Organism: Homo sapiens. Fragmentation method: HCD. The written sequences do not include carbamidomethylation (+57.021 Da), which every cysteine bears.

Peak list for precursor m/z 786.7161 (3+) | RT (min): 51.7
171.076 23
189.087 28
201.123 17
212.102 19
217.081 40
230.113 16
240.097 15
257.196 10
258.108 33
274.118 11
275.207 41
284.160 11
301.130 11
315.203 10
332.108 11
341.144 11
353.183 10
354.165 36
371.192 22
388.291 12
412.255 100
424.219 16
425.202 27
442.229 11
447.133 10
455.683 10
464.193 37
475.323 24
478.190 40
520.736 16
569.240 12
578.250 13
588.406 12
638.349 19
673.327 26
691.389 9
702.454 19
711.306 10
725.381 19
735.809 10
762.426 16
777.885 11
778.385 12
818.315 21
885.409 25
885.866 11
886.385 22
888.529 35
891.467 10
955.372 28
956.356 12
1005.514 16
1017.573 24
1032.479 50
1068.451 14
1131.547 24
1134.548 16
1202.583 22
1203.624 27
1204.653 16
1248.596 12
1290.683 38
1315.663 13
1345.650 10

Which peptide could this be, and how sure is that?
TDDDKQDHLSWEWNLSIKK - very strong

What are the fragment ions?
{"a2": 189.087, "b2": 217.081, "y2-H2O": 257.196, "y2": 275.207, "b3": 332.108, "y3": 388.291, "b4": 447.133, "y4": 475.323, "b8 2+": 478.190, "b10-H2O 2+": 569.240, "b10 2+": 578.250, "y5": 588.406, "y6": 702.454, "b12 2+": 735.809, "b7": 818.315, "b14 2+": 885.866, "y7": 888.529, "b8": 955.372, "y16-NH3 2+": 1005.514, "y8": 1017.573, "b9": 1068.451, "y10": 1290.683}

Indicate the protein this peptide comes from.
Rho GDP-dissociation inhibitor 2 (ARHGDIB, P52566), residues 179 to 197.

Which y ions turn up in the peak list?
y2, y3, y4, y5, y6, y7, y8 and y10.

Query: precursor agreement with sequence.
Compared with the calculated m/z (786.7169), the error amounts to -1.0 ppm.